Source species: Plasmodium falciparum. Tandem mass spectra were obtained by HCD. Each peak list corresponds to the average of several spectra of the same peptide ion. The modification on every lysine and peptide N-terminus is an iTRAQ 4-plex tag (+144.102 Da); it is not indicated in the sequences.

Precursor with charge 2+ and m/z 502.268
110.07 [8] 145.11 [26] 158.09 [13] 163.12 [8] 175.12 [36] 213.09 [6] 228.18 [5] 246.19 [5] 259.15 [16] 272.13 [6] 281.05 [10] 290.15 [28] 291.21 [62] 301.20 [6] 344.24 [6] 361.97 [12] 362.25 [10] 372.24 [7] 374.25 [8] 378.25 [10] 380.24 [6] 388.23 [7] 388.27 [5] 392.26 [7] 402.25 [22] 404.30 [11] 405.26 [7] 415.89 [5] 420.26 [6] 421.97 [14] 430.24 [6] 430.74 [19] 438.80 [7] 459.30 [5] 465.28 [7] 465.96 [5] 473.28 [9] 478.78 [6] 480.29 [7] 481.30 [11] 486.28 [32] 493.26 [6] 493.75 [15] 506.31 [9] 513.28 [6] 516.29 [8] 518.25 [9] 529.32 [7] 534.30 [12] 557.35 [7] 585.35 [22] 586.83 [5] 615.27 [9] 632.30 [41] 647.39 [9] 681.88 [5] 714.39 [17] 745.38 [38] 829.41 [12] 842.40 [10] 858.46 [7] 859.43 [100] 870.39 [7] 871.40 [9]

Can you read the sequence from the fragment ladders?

The neutral mass of the precursor (m/z 502.268, 2+) is 1002.521 Da.

Starting from water plus a proton (19.018), the y series reads from the C-terminus:
y1 175.12: +156.10 = R
y2 290.15: +115.03 = D
y4 518.25: +228.10 = perhaps D + L/I, or E + V, or M + P, or N + N (order unknown)
y5 632.30: +114.05 = N
y6 745.38: +113.08 = L/I
Last y ion to whole peptide (MH+): 258.15 = N with the terminal +144.10

Reading the b ions from the N-terminus, with a proton (1.007) as the start:
b1 259.15: +258.14 = N with the terminal +144.10
b2 372.24: +113.09 = L/I
b3 486.28: +114.04 = N
b4 585.35: +99.07 = V
b5 714.39: +129.04 = E
b6 829.41: +115.02 = D
Delta (MH+ - H2O - last b): 156.11 = R

The peptide in the match is NINVEDR, at 1002.522 Da by calculation. The ladders do not distinguish L from I.

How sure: 0.99
Assignments: 175.12: y1; 290.15: y2; 518.25: y4; 632.30: y5; 745.38: y6; 259.15: b1; 372.24: b2; 486.28: b3; 585.35: b4; 714.39: b5; 829.41: b6; 158.09: y1-NH3; 272.13: y2-H2O; 615.27: y5-NH3; 344.24: a2; 557.35: a4; 493.75: parent-NH3++; 145.11: cleaved tag